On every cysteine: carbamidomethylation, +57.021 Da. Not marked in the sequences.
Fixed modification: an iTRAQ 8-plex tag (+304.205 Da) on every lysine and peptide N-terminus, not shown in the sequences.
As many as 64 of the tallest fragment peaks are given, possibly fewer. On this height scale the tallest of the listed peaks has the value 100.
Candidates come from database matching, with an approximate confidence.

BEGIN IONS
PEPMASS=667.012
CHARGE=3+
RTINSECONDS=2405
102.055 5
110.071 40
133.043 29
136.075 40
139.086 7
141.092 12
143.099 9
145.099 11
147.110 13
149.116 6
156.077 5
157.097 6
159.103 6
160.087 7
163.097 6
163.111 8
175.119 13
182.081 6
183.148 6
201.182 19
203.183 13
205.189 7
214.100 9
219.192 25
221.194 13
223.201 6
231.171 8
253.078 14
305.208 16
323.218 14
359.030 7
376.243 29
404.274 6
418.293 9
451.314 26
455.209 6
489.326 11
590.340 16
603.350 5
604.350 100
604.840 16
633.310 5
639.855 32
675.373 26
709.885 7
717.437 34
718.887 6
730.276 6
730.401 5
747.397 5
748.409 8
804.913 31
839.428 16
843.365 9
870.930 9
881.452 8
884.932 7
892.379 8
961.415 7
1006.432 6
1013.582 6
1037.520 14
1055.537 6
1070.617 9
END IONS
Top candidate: AIDIPAQGHAASGDCIV (99%)
Chemical formula: C78[13C]7H139N24[15N]O28S
Bond coverage: 12 of 16
Cleavage: one end was not made by the enzyme
Order not shown by the fragments: P5-Q7, H9-A10, I16-V17
Peak identities:
m/z 231.17: y2
m/z 376.24: b1
m/z 489.33: b2
m/z 604.35: b3
m/z 717.44: b4
m/z 1013.58: b7
m/z 1070.62: b8
m/z 639.86: b10^2
m/z 675.37: b11^2
m/z 718.89: b12^2
m/z 747.40: b13^2
m/z 804.91: b14^2
m/z 884.93: b15^2
m/z 709.89: b12-18^2
m/z 110.07: immonium H
m/z 133.04: immonium C(cam)
m/z 305.21: cleaved tag

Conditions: Sample source (organism): Penaeus vannamei. Sample details: material: hepatopancreas; treatment: white spot syndrome virus infection; time: 12 h post infection. Peptides were generated by digestion with trypsin. Measurements were performed with Q Exactive HF as the instrument.